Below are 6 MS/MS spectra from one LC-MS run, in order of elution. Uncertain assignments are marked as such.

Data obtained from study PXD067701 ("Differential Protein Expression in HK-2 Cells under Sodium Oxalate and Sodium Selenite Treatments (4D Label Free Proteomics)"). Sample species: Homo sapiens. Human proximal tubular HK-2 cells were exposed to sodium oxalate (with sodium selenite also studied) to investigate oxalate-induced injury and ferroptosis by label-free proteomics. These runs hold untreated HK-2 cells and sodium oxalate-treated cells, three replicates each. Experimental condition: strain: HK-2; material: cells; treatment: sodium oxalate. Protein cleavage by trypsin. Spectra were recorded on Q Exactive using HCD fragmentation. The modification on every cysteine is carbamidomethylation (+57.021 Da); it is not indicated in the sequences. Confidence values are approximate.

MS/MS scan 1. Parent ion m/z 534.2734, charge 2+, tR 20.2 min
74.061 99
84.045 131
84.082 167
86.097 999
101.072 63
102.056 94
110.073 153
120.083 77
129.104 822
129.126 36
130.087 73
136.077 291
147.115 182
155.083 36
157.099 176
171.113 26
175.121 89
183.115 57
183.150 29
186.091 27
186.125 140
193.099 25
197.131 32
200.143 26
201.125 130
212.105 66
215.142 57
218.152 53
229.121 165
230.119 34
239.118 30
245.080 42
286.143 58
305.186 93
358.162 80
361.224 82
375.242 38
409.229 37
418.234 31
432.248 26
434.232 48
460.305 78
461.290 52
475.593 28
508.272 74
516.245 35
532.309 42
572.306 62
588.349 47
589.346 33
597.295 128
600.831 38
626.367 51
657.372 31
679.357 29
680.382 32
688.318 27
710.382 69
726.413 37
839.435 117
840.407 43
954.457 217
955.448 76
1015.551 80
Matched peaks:
147.115 y(1) +K
218.152 y(2) +A
305.186 y(3) +S
434.232 y(4) +E
597.295 y(5) +Y
710.382 y(6) +L
954.457 y(8) +DE
229.121 b(2) +ID
358.162 b(3) +E
129.104 y(1)-18
130.087 y(1)-17
200.143 y(2)-18
201.125 a(2)
84.045 imm E-18
84.082 imm K-17
86.097 imm L/I
102.056 imm E
136.077 imm Y
Peptide call: IDELYESAK
Reliability: firm, 99%
Molecular formula: C47H74N10O18
Organism: Homo sapiens
Neutral mass: 1066.532 Da
Peptide ends: one end was not made by the enzyme

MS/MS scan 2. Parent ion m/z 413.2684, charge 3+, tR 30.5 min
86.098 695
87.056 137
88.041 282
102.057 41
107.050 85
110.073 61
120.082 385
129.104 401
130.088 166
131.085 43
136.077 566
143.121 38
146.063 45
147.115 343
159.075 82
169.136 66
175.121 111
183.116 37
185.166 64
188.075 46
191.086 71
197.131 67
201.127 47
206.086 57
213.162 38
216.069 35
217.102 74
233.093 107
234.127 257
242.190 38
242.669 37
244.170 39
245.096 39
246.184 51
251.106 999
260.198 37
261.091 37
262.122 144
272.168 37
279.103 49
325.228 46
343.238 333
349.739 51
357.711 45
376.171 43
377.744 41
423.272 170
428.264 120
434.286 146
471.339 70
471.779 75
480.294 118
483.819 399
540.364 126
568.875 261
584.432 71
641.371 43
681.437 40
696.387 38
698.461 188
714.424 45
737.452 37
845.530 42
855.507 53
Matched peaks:
175.121 y(1) +R
242.669 y(4)(2+) +PVL
377.744 y(6)(2+) +NR
434.286 y(7)(2+) +L
483.819 y(8)(2+) +V
540.364 y(9)(2+) +I
568.875 y(10)(2+) +G
272.168 b(3) +TGI
737.452 y(6)-17
131.085 a(2)
244.170 a(3)
86.098 imm L/I
87.056 imm N
Peptide call: TGIVLNRPVLR
Reliability: firm, 99%
Molecular formula: C55H100N18O14
Organism: Homo sapiens
Neutral mass: 1236.783 Da
Peptide ends: one end was not made by the enzyme

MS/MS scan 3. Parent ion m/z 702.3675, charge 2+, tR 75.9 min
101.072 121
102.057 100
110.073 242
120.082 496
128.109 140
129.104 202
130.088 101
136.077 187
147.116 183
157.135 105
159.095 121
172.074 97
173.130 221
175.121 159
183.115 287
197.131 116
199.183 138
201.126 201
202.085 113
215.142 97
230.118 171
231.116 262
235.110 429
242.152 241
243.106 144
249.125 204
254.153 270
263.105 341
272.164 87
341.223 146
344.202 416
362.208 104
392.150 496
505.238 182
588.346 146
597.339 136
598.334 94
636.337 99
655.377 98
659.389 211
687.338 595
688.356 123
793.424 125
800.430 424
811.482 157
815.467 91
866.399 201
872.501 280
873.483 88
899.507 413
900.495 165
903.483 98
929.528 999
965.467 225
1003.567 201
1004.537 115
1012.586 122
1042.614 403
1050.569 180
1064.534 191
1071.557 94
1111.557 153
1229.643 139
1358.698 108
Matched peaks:
147.116 y(1) +K
687.338 y(6)
800.430 y(7) +L
899.507 y(8) +V
1012.586 y(9) +I
263.105 b(2) +DF
392.150 b(3) +E
505.238 b(4) +I
129.104 y(1)-18
130.088 y(1)-17
636.337 y(11)-17(2+)
1111.557 b(10)-17
235.110 a(2)
102.057 imm E
120.082 imm F
Peptide call: DFEIVLPENAEK
Reliability: good, 90%
Molecular formula: C63H98N14O22
Organism: Homo sapiens
Neutral mass: 1402.720 Da
Peptide ends: one end was not made by the enzyme

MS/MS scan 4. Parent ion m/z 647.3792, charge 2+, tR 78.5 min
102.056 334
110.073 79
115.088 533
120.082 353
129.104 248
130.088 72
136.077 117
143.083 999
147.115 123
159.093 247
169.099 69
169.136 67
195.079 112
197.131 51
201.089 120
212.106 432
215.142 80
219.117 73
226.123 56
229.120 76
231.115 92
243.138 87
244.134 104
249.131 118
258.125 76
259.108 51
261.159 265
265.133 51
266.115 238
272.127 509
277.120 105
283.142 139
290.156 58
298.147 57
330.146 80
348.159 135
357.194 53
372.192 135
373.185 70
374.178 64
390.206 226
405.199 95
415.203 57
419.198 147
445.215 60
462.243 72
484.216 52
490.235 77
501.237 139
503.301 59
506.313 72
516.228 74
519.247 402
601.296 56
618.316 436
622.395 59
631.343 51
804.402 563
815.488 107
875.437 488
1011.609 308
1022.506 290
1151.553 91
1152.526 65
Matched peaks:
147.115 y(1) +K
503.301 y(4) +LWG
815.488 y(7) +ALQ
1011.609 y(9) +PV
506.313 y(9)(2+)
212.106 b(2) +NP
283.142 b(3) +A
129.104 y(1)-18
130.088 y(1)-17
195.079 b(2)-17
265.133 b(3)-18
266.115 b(3)-17
462.243 b(5)-17
159.093 imm W
Peptide call: NPAPVALQLWGK
Reliability: fair, 75%
Competing matches: anything else [speculative, 25%]
Neutral mass: 1292.744 Da

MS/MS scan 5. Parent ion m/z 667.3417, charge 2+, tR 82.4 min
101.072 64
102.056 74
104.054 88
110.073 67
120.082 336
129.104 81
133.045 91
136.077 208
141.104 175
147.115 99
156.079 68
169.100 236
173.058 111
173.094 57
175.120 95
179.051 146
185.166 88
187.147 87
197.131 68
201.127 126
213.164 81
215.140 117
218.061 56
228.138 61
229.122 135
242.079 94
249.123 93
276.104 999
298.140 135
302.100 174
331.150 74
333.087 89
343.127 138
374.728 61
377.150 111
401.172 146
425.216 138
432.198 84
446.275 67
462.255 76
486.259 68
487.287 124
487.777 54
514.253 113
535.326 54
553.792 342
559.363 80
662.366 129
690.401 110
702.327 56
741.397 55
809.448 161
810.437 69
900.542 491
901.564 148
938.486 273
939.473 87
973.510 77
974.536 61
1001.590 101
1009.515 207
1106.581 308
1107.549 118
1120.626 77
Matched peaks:
175.120 y(1) +R
446.275 y(4) +ASL
559.363 y(5) +L
690.401 y(6) +M
900.542 y(8) +PL
1001.590 y(9) +T
173.058 b(2) +DG
333.087 b(3) +C
104.054 imm M
133.045 imm C(cam)
Peptide call: DGCTPLMLASLR
Reliability: good, 90%
Molecular formula: C55H96N16O18S2
Organism: Homo sapiens
Neutral mass: 1332.669 Da
Peptide ends: one end was not made by the enzyme

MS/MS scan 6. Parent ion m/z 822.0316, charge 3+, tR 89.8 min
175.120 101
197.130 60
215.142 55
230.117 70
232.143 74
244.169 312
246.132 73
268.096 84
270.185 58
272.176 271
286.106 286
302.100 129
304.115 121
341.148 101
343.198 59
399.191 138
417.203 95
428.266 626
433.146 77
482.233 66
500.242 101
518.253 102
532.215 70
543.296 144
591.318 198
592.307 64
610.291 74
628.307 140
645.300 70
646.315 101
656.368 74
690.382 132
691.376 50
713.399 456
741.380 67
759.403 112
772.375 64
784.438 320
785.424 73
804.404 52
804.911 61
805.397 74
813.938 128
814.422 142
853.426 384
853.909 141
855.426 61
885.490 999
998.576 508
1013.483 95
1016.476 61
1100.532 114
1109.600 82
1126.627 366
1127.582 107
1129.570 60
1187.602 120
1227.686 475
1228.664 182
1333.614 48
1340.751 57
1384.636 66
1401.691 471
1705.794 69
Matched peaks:
175.120 y(1) +R
591.318 y(5)
690.382 y(6) +V
853.426 y(7) +Y
1013.483 y(8) +C
1100.532 y(9) +S
302.100 b(3) +DGE
433.146 b(4) +M
532.215 b(5) +V
645.300 b(6) +L
Peptide call: DGEMVLLDGGCESSCYVSDITR at M+1
Reliability: good, 90%
Molecular formula: C99H159N27O40S3
Organism: Homo sapiens
Neutral mass: 2463.073 Da (M+1 peak)